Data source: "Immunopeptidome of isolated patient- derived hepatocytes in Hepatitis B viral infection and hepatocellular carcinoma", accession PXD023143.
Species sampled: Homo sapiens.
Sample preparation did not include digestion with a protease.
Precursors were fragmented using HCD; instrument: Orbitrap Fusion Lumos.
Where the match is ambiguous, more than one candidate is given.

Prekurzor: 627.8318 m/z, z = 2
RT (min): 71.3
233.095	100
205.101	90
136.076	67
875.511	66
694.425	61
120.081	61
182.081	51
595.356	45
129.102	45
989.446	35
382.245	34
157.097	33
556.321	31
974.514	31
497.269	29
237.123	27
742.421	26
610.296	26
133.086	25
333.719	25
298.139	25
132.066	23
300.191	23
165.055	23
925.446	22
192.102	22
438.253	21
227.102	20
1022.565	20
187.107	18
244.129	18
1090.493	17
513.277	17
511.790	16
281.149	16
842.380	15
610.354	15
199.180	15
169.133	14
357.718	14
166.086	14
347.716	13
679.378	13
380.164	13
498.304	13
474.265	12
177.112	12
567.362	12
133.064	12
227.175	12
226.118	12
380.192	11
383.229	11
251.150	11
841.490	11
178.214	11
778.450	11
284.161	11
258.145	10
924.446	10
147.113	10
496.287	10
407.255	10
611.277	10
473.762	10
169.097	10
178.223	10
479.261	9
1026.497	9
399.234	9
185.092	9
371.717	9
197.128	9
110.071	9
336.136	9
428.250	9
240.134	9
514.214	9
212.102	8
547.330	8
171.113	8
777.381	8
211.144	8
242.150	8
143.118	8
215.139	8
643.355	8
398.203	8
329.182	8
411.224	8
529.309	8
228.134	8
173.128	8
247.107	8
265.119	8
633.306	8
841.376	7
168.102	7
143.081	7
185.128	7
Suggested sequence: TMFPVGKNVVY
Confidence: 0.99
Modified residues: none
Elemental formula: C59H91N13O15S
Precursor mass error: +1.0 ppm
Matched intensity: 33%
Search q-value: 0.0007
From protein: Complement component C7 (C7, P10643)
Precursor neutral mass: 1253.649 Da
Order taken from the database: T1-M2, K7-V9
Explained peaks:
* 120.081 = imm F
* 136.076 = imm Y
* 182.081 = y1
* 205.101 = a2
* 233.095 = b2
* 281.149 = y2
* 380.164 = b3
* 382.245 = internal PVGK
* 399.234 = internal VGKN
* 438.253 = y8^2
* 496.287 = internal PVGKN
* 511.790 = y9^2
* 595.356 = internal PVGKNV
* 633.306 = b6
* 679.378 = y6
* 778.450 = y7
* 974.514 = b9
* 1022.565 = y9